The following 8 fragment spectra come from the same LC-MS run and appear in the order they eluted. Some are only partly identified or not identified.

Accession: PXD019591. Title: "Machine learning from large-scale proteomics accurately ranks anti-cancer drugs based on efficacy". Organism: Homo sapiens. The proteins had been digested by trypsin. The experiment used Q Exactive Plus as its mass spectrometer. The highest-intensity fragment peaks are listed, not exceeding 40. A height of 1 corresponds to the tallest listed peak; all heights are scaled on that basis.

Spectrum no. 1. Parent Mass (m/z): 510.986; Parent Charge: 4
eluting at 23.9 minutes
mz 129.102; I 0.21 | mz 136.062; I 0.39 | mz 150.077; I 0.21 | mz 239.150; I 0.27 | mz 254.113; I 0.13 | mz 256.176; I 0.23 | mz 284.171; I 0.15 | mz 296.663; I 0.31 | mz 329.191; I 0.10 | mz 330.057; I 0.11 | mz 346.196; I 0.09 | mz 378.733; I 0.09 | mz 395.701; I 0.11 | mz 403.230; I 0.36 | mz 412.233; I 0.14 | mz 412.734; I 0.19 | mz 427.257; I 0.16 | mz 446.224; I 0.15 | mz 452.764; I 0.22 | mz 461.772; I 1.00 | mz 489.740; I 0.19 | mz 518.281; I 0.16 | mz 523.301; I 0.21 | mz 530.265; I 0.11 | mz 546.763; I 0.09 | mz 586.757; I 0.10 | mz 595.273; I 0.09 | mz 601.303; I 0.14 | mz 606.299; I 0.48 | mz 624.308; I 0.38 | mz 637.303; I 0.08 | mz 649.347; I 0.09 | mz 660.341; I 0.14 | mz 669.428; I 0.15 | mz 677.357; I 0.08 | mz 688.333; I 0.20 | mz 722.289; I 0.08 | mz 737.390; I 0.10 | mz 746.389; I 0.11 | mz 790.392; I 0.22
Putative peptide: VRPS[+79.9663]SDLNNSTGQSPHHK
Reliability: 55%
Also possible: VRPSS[+79.9663]DLNNSTGQSPHHK 40%
The peaks do not settle the modification site.
Organism: Homo sapiens
Labelled peaks, taking the likeliest candidate: 129.10 y1-18, 239.15 b2-17, 256.18 b2, 284.17 y2, 395.70 y7^2, 446.22 y8^2, 489.74 y9^2, 518.28 y4, 546.76 y10^2, 595.27 y11-17^2, 624.31 b6-98, 722.29 b6, 737.39 b7-98, 790.39 y7

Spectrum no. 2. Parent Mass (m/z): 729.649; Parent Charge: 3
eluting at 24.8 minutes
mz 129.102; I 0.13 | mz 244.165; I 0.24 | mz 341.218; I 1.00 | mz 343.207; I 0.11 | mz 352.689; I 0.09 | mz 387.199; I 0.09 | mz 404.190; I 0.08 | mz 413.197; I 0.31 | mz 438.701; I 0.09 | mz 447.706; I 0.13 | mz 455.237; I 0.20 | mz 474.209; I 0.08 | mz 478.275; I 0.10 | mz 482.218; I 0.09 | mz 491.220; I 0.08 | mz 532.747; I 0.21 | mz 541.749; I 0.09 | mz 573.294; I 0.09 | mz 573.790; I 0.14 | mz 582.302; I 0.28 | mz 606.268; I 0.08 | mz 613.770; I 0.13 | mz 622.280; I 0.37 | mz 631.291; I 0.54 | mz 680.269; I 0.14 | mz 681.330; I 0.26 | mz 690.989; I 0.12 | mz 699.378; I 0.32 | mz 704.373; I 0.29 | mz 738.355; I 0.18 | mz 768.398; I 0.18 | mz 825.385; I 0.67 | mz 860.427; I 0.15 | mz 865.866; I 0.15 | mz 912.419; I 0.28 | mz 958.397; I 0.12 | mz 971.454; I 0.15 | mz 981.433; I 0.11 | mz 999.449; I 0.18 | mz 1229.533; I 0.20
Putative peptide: GRGPSPEGSSSTESS[+79.9663]PEHPPK
Reliability: 95%
Also possible: none close
Monoisotopic mass: 2185.9277 Da
Explained intensity: 63%
Organism: Homo sapiens
Order taken from the database: G1-S5, P6-E7, T12-E13, S14-S15, P16-E17, P20-K21
Labelled peaks: 129.10 y1-18, 244.17 y2, 341.22 y3, 352.69 y6^2, 387.20 y7-98^2, 404.19 b9-18^2, 413.20 b9^2, 447.71 b10-18^2, 455.24 b5, 478.28 y4, 491.22 b11-18^2, 541.75 b12-18^2, 606.27 b13-18^2, 681.33 b7, 704.37 y6, 738.36 b8, 825.39 b9, 860.43 y8-98, 912.42 b10, 958.40 y8, 971.45 a11, 981.43 b11-18, 999.45 b11, 1229.53 b13

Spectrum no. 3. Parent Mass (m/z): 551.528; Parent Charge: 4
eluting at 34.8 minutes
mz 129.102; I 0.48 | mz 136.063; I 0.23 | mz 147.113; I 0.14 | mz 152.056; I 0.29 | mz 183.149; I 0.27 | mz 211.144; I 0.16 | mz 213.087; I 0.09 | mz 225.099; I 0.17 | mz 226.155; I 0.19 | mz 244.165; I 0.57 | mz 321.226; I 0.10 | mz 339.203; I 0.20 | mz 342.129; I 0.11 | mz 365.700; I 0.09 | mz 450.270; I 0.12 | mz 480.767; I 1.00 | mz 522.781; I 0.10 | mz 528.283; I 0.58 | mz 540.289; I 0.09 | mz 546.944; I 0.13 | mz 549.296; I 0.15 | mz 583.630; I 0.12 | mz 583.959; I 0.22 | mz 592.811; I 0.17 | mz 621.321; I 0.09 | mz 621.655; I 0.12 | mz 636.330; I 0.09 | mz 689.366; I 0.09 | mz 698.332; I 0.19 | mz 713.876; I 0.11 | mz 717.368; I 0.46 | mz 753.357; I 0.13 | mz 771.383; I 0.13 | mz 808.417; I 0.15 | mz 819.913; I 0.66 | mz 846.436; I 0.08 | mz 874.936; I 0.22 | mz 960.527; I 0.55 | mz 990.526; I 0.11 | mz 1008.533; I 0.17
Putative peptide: KPLQPDELSHPARPPS[+79.9663]EPK
Reliability: 99%
Also possible: none close
Monoisotopic mass: 2202.0834 Da
Explained intensity: 65%
Organism: Homo sapiens
Order taken from the database: K1-P2, L3-E7, L8-S9, H10-E17
Labelled peaks: 129.10 y1-18, 147.11 y1, 183.15 internal-PL-28, 211.14 internal-PL, 213.09 internal-PD, 225.10 internal-SH, 226.16 b2, 244.17 y2, 321.23 b3-18, 339.20 internal-PLQ, 342.13 internal-PDE, 450.27 b4-17, 480.77 y9-98^2, 549.30 y10-98^2, 592.81 y11-98^2, 636.33 y6-98, 713.88 y13-98^2, 771.38 y14-98^2, 808.42 b7, 819.91 y15-98^2, 960.53 y9-98, 990.53 b9-18, 1008.53 b9

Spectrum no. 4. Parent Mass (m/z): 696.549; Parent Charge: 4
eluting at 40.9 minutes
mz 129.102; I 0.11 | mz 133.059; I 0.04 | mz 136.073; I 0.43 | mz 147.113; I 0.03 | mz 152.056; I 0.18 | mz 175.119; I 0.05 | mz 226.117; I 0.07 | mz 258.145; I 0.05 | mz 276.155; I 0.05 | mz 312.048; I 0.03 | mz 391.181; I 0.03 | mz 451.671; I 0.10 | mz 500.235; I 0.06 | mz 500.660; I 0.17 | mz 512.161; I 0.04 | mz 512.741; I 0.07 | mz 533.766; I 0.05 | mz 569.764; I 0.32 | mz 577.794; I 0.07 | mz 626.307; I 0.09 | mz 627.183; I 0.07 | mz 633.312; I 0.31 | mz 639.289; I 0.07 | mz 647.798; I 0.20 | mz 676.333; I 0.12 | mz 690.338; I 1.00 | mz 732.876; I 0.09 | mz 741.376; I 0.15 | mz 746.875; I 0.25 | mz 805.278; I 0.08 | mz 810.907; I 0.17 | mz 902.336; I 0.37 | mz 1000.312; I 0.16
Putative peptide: AGIPQHHPPMAQNLQYPDDS[+79.9663]DDEK
Reliability: 90%
Also possible: none close
Monoisotopic mass: 2782.1694 Da
Explained intensity: 73%
Organism: Homo sapiens
Order taken from the database: A1-H7, P8-M10, A11-Q12, P17-D21
Labelled peaks: 129.10 y1-18, 136.07 Imm-Y, 147.11 y1, 226.12 internal-PQ, 258.15 y2-18, 276.16 y2, 391.18 y3, 451.67 y8-98^2, 500.24 internal-PQHH, 500.66 y8^2, 533.77 b10^2, 633.31 b12^2, 639.29 internal-PPMAQN, 690.34 b13^2, 741.38 b7, 746.88 b14^2, 805.28 y7-98, 810.91 b15^2, 902.34 y8-98, 1000.31 y8

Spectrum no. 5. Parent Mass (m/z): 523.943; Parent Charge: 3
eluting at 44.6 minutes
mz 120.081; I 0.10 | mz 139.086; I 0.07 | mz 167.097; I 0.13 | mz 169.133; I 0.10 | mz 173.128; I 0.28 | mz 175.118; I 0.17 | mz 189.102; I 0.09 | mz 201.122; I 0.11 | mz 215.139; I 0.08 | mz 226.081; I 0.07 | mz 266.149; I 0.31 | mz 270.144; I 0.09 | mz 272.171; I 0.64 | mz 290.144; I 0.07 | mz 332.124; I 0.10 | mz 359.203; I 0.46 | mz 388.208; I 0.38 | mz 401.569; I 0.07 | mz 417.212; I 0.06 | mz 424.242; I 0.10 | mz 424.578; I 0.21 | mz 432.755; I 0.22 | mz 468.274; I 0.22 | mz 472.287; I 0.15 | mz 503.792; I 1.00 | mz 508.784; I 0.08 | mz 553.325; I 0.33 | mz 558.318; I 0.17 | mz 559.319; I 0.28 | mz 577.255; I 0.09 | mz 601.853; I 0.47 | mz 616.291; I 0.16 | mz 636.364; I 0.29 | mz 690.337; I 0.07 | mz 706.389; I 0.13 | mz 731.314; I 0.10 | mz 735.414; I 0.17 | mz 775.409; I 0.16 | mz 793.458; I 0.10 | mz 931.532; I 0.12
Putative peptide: SLS[+79.9663]PVAAPPLREPR
Reliability: 99%
Also possible: none close
Monoisotopic mass: 1568.8076 Da
Explained intensity: 54%
Organism: Homo sapiens
Order taken from the database: S1-L2, P8-E12
Labelled peaks: 173.13 a2, 175.12 y1, 201.12 b2, 266.15 internal-APP, 270.14 b3-98, 272.17 y2, 401.57 y11^3, 424.24 y7-17^2, 432.76 y7^2, 468.27 y8^2, 503.79 y9^2, 553.33 y10^2, 601.85 y11^2, 636.36 y12-98^2

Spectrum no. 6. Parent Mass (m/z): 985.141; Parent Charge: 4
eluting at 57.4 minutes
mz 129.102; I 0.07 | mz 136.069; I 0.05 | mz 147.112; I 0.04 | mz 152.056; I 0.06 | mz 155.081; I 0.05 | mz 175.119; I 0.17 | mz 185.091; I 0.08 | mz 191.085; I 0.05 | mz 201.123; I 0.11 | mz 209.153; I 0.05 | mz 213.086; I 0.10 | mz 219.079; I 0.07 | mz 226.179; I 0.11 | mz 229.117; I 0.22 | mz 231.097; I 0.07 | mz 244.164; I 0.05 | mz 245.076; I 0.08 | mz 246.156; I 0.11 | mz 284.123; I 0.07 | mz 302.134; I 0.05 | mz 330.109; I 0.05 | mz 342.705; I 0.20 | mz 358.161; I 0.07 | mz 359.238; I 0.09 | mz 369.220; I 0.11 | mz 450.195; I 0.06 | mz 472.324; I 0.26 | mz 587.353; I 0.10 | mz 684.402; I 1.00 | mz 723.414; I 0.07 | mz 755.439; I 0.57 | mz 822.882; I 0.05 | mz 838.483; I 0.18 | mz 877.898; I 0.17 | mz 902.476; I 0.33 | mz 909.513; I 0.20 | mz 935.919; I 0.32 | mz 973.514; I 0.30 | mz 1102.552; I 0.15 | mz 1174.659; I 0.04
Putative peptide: IDEPST[+79.9663]PYHSMMGDDEDAC[+57.0215]SDTEATEAM[+15.9949]APDILAR
Reliability: 35%
Also possible: IDEPSTPYHS[+79.9663]MMGDDEDAC[+57.0215]SDTEATEAM[+15.9949]APDILAR 15%; IDEPS[+79.9663]TPYHSMMGDDEDAC[+57.0215]SDTEATEAM[+15.9949]APDILAR 15%; IDEPSTPYHSMMGDDEDAC[+57.0215]S[+79.9663]DTEATEAM[+15.9949]APDILAR 10%
The peaks do not settle the modification site.
Labelled peaks, taking the likeliest candidate: 175.12 y1, 185.09 internal-PS, 191.09 internal-SM-28, 201.12 a2, 213.09 internal-PD, 219.08 internal-SM, 229.12 b2, 231.10 internal-TE, 245.08 internal-DE, 246.16 y2, 284.12 internal-APD, 302.13 internal-TEA, 342.71 y6^2, 358.16 b3, 359.24 y3, 369.22 y7-18^2, 472.32 y4, 587.35 y5, 684.40 y6, 755.44 y7, 902.48 y8, 909.51 y9-64, 973.51 y9, 1102.55 y10

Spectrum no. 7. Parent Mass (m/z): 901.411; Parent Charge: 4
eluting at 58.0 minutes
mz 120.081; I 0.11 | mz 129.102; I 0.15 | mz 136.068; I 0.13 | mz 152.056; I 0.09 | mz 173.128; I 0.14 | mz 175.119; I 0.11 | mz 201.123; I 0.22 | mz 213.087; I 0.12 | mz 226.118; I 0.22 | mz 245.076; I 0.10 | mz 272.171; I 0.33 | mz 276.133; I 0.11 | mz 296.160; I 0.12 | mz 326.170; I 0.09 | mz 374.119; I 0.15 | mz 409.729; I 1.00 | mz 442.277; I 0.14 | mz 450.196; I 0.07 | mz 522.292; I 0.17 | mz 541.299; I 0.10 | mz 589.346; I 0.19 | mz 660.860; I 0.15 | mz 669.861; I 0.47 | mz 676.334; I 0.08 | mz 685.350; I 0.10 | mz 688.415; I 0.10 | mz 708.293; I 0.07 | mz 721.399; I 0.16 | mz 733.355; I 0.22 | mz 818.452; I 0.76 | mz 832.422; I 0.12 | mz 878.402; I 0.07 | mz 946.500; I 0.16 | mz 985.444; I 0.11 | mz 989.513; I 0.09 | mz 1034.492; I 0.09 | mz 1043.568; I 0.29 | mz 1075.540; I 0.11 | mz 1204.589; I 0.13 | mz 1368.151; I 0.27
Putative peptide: SSFQITSVTTDY[+79.9663]EGPGSPGASDPPTPQPPTGPPPR
Reliability: 15%
Also possible: SSFQITSVTTDYEGPGS[+79.9663]PGASDPPTPQPPTGPPPR 15%; SSFQITS[+79.9663]VTTDYEGPGSPGASDPPTPQPPTGPPPR 10%; SSFQIT[+79.9663]SVTTDYEGPGSPGASDPPTPQPPTGPPPR 10%
The peaks do not settle the modification site.
Labelled peaks, taking the likeliest candidate: 120.08 Imm-F, 173.13 internal-VT-28, 175.12 y1, 201.12 internal-VT, 213.09 internal-DP, 226.12 internal-PQ, 272.17 y2, 276.13 internal-FQ, 296.16 internal-PPT, 409.73 y8^2, 450.20 b4, 660.86 y13-18^2, 669.86 y13^2, 721.40 y7, 733.36 b7-18, 818.45 y8, 832.42 b8-18, 1043.57 y10

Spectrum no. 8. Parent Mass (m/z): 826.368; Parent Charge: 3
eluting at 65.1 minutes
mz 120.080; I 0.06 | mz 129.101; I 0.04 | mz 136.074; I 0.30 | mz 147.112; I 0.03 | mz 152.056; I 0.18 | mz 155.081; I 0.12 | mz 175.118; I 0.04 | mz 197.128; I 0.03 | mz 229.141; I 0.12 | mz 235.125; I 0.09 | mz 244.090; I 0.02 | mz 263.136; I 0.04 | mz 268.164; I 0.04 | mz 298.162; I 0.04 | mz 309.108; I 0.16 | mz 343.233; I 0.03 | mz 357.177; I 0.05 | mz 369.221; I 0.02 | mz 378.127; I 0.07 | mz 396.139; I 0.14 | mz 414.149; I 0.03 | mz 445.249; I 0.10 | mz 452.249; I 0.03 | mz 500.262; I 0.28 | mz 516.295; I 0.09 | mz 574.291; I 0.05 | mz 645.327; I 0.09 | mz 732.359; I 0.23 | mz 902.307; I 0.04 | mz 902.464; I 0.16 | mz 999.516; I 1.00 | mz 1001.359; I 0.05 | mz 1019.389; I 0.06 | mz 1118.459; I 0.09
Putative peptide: DFSDEEQS[+79.9663]VVYVPGISAEGNVR
Reliability: 50%
Also possible: DFS[+79.9663]DEEQSVVYVPGISAEGNVR 30%; DFSDEEQSVVY[+79.9663]VPGISAEGNVR 10%
The peaks do not settle the modification site.
Organism: Homo sapiens
Labelled peaks, taking the likeliest candidate: 120.08 Imm-F, 136.07 Imm-Y, 155.08 internal-PG, 175.12 y1, 197.13 internal-VP, 263.14 internal-VY, 268.16 internal-PGI, 445.25 y4, 500.26 y10^2, 574.29 y5, 645.33 y6, 732.36 y7, 902.46 y9, 999.52 y10, 1019.39 b9-98, 1118.46 b10-98